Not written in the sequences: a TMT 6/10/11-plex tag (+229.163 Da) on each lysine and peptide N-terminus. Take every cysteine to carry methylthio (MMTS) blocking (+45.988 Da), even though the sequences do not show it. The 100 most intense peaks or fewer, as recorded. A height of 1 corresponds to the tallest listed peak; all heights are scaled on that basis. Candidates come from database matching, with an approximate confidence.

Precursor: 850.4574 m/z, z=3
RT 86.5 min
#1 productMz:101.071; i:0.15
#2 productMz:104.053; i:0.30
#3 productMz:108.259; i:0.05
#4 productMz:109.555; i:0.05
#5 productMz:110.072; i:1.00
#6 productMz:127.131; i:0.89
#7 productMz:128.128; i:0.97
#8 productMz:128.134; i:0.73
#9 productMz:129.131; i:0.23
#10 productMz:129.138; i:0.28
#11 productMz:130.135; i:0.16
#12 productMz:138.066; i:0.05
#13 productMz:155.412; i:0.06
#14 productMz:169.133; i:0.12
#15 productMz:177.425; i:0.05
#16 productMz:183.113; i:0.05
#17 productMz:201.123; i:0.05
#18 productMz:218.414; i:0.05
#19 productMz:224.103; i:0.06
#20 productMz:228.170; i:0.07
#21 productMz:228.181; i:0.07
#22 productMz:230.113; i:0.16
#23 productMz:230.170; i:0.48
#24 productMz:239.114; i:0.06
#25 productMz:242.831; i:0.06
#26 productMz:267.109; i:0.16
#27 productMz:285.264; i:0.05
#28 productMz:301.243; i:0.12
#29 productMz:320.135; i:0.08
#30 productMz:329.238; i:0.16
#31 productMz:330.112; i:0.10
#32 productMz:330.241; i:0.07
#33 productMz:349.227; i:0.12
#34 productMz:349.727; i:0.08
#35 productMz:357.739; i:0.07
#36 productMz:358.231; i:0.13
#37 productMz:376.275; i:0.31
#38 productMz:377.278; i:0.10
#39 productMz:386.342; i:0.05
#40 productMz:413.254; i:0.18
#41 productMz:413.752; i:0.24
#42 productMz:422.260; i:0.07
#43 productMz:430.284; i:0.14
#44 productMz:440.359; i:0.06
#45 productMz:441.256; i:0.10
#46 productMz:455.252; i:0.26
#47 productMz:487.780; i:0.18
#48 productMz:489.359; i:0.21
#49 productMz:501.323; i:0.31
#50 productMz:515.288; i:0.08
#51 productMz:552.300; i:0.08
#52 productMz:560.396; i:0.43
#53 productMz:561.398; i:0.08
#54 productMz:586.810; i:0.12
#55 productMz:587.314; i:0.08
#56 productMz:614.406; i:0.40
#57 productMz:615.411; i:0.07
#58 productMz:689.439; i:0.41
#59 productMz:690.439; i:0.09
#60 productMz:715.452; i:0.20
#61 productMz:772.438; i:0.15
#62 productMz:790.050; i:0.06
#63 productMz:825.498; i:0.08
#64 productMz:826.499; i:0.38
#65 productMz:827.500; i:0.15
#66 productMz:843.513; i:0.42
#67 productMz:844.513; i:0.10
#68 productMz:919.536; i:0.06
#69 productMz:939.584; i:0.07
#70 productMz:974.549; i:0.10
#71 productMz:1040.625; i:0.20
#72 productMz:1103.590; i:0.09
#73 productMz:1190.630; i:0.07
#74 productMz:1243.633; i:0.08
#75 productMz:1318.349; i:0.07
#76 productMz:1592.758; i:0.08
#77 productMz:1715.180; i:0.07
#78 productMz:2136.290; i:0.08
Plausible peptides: {"VTALTQMESACVTIHEALK": "99%"}
Modifications: only the fixed ones; Calculated mass: 2548.3469 Da; Bonds covered: 16 of 18; Organism: Oryctolagus cuniculus
Peak labels: [(110.072, "Imm-H"), (128.128, "reporter"), (127.131, "reporter"), (128.134, "reporter"), (230.170, "cleaved tag"), (560.396, "y3"), (843.513, "b6"), (689.439, "y4"), (614.406, "b4"), (826.499, "y5"), (376.275, "y1"), (501.323, "b3"), (104.053, "Imm-M"), (129.138, "reporter"), (413.752, "y5++"), (129.131, "reporter"), (489.359, "y2"), (715.452, "b5"), (1040.625, "y7"), (230.113, "int(TQ)"), (329.238, "b1"), (267.109, "int(HE)"), (130.135, "reporter"), (827.500, "y5 13C"), (101.071, "Imm-Q"), (430.284, "b2"), (301.243, "a1"), (974.549, "b7"), (377.278, "y1 13C"), (844.513, "b6 13C"), (690.439, "y4 13C"), (1103.590, "b8"), (1592.758, "b13-H2O"), (825.498, "b6-H2O"), (561.398, "y3 13C"), (1190.630, "b9"), (330.241, "b1 13C"), (615.411, "b4 13C"), (939.584, "y6"), (239.114, "int(HE-CO)"), (201.123, "int(VT)"), (183.113, "int(VT-H2O)")]

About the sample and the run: This sample is of Oryctolagus cuniculus origin. LV myocardium lysed in SDC/urea, TCEP/MMTS, acetone precipitation, Lys-C/trypsin digestion, TMT 10-plex labelling and pooling, high-pH reversed-phase fractionation, microflow (HALO C18, 1 mm) or nanoflow LC on Q Exactive Plus, positive mode MS2. Sample details: strain: New Zealand White; material: left ventricular myocardium; tmt channels: daunorubicin-treated and saline control, 3 animals each. The protein sample was treated with trypsin for digestion. Ion dissociation was performed by HCD.